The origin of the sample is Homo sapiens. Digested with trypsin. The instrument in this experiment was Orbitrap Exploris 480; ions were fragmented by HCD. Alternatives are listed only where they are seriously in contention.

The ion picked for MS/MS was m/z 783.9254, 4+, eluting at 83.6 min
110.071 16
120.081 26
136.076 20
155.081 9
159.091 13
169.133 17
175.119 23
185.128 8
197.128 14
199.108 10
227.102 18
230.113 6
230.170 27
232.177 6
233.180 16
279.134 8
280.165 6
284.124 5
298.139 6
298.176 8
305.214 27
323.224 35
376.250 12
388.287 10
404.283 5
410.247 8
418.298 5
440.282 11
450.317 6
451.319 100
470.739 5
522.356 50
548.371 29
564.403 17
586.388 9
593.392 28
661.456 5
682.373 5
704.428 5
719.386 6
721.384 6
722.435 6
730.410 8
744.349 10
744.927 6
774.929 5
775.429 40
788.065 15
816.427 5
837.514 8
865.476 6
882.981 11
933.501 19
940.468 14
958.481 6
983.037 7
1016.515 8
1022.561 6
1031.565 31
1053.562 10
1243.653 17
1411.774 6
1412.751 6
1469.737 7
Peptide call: LATQSNEITIPVTFESRAQLGGPEAAK(tmtpro)
ID confidence: 0.99
Modified residues: a TMTpro tag on K27
Molecular formula: C131[13C]7H227N35[15N]2O45
Theoretical neutral mass: 3131.6787 Da
Precursor mass error: -2.0 ppm
Share of listed intensity explained: 45%
Bond coverage: 13 of 26
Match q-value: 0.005
Protein's organism: Homo sapiens
Neutral mass: 3131.672 Da
Fragment assignments:
120.081: Imm-F
185.128: b2
280.165: int(PVT-H2O)
284.124: int(GPE)
298.139: int(PEA)
298.176: int(PVT)
305.214: tag ion
410.247: y5 2+
451.319: y1
522.356: y2
593.392: y3
704.428: y4-H2O
722.435: y4
744.349: b7
744.927: y12 2+
882.981: y14 2+
933.501: y15 2+
940.468: b9-H2O
958.481: b9
983.037: y16 2+
1022.561: y17-H2O 2+
1031.565: y17 2+
1053.562: b10-H2O